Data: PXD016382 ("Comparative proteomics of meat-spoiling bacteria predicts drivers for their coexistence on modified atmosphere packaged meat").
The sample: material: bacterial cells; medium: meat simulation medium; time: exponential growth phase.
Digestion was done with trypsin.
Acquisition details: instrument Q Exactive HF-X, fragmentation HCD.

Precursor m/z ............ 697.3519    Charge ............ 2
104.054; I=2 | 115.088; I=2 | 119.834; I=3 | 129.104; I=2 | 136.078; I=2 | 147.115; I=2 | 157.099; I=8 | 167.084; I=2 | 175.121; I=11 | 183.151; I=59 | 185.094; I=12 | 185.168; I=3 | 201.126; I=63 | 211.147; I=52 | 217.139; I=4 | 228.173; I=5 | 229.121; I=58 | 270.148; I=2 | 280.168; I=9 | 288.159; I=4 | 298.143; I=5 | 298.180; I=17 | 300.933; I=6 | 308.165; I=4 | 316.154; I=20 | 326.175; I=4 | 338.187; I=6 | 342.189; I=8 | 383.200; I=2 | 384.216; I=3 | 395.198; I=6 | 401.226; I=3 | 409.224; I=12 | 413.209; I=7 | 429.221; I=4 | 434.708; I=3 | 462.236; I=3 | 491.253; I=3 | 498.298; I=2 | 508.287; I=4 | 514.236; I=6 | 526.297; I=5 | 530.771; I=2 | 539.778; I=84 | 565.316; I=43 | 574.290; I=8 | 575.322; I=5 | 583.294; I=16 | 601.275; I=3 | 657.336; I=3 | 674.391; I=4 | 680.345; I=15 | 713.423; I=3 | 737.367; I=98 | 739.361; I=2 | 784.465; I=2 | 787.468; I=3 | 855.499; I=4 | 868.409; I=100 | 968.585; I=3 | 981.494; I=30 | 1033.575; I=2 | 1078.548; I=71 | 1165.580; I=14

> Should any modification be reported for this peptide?
Yes, modified as follows: deamidation on N8.

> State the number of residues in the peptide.
Length: 13 residues.

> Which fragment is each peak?
m/z 104.054: imm. M
m/z 129.104: internal-GV-CO
m/z 136.078: imm. Y
m/z 157.099: internal-GV
m/z 167.084: internal-SP-H2O
m/z 175.121: y1
m/z 183.151: internal-PL-CO
m/z 185.094: internal-SP
m/z 201.126: a2
m/z 211.147: internal-PL
m/z 229.121: b2
m/z 280.168: internal-LSP-H2O
m/z 288.159: a3
m/z 298.143: b3-H2O
m/z 298.180: internal-LSP
m/z 316.154: b3
m/z 338.187: y2
m/z 342.189: internal-PLM
m/z 395.198: b4-H2O
m/z 409.224: y3
m/z 413.209: b4
m/z 429.221: internal-SPLM
m/z 434.708: y8++
m/z 491.253: y9++
m/z 498.298: a5
m/z 514.236: internal-PLMGN[Deamidated]
m/z 526.297: b5
m/z 539.778: y10++
m/z 565.316: y5
m/z 574.290: y11-H2O++
m/z 583.294: y11++
m/z 657.336: b6
m/z 680.345: y6
m/z 737.367: y7
m/z 868.409: y8
m/z 981.494: y9
m/z 1078.548: y10
m/z 1165.580: y11

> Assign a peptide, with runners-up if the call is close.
{"DLSPLMGN[Deamidated]GVAYR": "secure"}

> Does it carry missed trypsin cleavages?
Missed cleavages: none.